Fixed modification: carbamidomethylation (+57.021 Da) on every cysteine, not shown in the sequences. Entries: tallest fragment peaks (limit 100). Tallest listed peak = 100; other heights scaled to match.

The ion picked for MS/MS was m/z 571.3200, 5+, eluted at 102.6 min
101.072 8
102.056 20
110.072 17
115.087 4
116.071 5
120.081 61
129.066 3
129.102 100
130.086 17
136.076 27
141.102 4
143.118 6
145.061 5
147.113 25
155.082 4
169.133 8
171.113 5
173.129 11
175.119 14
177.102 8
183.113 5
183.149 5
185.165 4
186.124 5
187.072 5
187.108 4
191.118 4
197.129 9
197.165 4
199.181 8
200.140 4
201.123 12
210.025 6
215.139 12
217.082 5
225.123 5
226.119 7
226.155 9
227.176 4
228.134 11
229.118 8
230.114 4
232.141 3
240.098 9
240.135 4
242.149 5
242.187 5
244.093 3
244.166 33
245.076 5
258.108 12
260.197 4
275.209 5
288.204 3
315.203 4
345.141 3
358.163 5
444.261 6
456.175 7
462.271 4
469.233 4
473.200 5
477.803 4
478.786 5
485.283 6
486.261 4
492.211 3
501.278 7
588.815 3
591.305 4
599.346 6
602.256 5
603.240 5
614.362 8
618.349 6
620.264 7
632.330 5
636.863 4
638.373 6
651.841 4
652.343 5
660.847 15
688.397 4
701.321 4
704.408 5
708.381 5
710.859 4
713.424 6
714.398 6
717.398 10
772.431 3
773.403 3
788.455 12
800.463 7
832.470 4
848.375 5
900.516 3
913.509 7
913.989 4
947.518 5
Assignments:
147.113  y1 +K
244.166  y2 +P
315.203  y3 +A
462.271  y4 +F
591.305  y5 +E
704.408  y6 +L
947.518  y8 +DK
638.373  y11^2+ +SLK
714.398  y19^3+
242.187  b2 +KL
486.261  b4 +DE
599.346  b5 +L
129.102  y1-H2O
130.086  y1-NH3
226.155  y2-H2O
444.261  y4-H2O
469.233  b4-NH3
358.163  int(LDE)
102.056  immonium E
110.072  immonium H
120.081  immonium F
Peptide matches:
1) KLDELLGKDHTQ[Deamidated]VVSLKDKLEFAPK, probability 85%
2) KLDELLGKDHTQVVSLKDKLEFAPK isolated at M+1, probability 15%
PTMs: deamidation on Q12 | Elemental formula: C129H214N32O40 | Monoisotopic mass: 2851.5695 Da | Precursor mass error: -2.1 ppm | Backbone bonds with an ion: 12 of 24

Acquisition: The biological source of the sample is Homo sapiens. Experimental condition: material: peripheral blood mononuclear cells; treatment: inflammatory stimulation; extract: nuclear proteins; method: Q Exactive LC-MS/MS. Protease used: trypsin. Peptide fragmentation: HCD.